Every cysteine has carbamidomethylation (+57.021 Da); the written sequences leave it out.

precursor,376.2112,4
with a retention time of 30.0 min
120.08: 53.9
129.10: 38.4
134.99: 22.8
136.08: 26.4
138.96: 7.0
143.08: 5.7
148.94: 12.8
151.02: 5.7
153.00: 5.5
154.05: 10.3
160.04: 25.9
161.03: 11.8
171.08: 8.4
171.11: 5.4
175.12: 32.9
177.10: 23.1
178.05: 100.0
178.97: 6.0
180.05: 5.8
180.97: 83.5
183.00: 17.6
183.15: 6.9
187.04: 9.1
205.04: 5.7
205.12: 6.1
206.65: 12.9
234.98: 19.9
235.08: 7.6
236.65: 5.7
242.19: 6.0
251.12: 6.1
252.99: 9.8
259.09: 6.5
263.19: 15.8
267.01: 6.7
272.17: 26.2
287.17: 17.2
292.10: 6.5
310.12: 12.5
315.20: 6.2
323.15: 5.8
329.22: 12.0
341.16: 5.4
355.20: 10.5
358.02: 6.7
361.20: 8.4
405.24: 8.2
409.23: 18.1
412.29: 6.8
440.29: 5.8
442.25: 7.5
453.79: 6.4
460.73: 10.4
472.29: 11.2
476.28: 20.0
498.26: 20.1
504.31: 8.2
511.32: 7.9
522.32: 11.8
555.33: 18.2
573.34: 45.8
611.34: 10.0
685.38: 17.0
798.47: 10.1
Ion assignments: y1 +R (175.12); y2 +P (272.17); y3 +H (409.23); y3^2 (205.12); y4 +I (522.32); y5 +Y (685.38); y6 +I (798.47); Y immonium (136.08)
Likeliest peptide: ISM(+15.99)LDKIYIHPR 0.90
Formula: C68H112N18O18S
Calculated monoisotopic mass: 1500.8123 Da
Share of listed intensity explained: 15%
Backbone bonds with an ion: 6 of 11
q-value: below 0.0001

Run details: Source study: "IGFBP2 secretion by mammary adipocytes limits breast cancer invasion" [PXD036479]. The material is from Homo sapiens. Sample conditions: material: conditioned medium; extract: GFP-trap immunoprecipitation after DTBP cross-linking. Protein digestion was performed with trypsin. Fragmentation: HCD; instrument: Q Exactive HF.